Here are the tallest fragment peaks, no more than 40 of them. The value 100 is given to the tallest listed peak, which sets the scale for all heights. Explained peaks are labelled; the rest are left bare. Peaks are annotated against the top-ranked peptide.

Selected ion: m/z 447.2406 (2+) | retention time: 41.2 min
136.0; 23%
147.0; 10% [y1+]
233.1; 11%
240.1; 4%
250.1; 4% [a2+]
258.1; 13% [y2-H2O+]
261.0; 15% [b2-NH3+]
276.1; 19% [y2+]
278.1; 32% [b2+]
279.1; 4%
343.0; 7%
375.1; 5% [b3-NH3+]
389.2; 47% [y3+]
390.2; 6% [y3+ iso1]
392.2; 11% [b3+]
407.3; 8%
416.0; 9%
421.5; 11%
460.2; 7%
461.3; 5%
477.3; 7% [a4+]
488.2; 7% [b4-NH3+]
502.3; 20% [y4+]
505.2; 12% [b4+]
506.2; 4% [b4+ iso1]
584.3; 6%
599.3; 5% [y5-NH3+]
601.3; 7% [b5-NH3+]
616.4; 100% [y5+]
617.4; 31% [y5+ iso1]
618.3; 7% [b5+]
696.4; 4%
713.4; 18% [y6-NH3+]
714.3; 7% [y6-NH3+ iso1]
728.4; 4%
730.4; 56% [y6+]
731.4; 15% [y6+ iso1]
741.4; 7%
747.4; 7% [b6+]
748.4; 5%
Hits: {"YNNILEK": "99%"}
Mods: none
Mass error: +1.4 ppm
Matched intensity: 80%
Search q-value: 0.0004
Order not shown by the fragments: none

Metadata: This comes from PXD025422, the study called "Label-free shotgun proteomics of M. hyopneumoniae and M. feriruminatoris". Organisms in this study: Mesomycoplasma hyopneumoniae 232 and Mycoplasma feriruminatoris. Conditions of this sample: strain: 232; material: cells; medium: Hayflick medium without glucose with 0.5% sodium pyruvate; time: 48 h growth. Proteolytic enzyme: trypsin. Instrument: LTQ Orbitrap Velos; fragmentation: CID. Fragments were measured at unit resolution, so match them within 0.5 m/z.